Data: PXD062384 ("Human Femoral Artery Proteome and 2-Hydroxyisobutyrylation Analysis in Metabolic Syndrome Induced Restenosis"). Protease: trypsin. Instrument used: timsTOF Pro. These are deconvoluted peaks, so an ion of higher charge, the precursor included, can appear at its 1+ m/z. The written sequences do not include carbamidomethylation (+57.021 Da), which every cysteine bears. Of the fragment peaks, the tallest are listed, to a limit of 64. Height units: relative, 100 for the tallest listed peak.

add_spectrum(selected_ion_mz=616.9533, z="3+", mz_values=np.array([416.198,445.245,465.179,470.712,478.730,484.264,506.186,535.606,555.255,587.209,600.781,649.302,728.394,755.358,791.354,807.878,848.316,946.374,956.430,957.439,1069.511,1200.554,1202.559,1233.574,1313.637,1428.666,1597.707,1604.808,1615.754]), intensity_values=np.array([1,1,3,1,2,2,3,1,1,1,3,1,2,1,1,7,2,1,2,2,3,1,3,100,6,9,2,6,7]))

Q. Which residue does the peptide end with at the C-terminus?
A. R = arginine.

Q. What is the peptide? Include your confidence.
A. AYWDIMISNHQNSNR (confidence 0.99)

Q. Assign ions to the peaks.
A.
- 755.36: y6
- 956.43: y8
- 1069.51: y9
- 1200.55: y10
- 600.78: y10++
- 1313.64: y11
- 1428.67: y12
- 807.88: y13++
- 649.30: b5
- 1597.71: y13-NH3
- 445.25: int. IMIS
- 465.18: int. YWD

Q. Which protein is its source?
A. Serum amyloid A-4 protein (SAA4, P35542), residues 38 to 52.

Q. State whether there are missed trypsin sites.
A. None were missed.

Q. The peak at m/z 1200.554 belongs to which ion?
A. What appears at m/z 1200.554 is y10, namely the last 10 residues (MISNHQNSNR), charge 1+.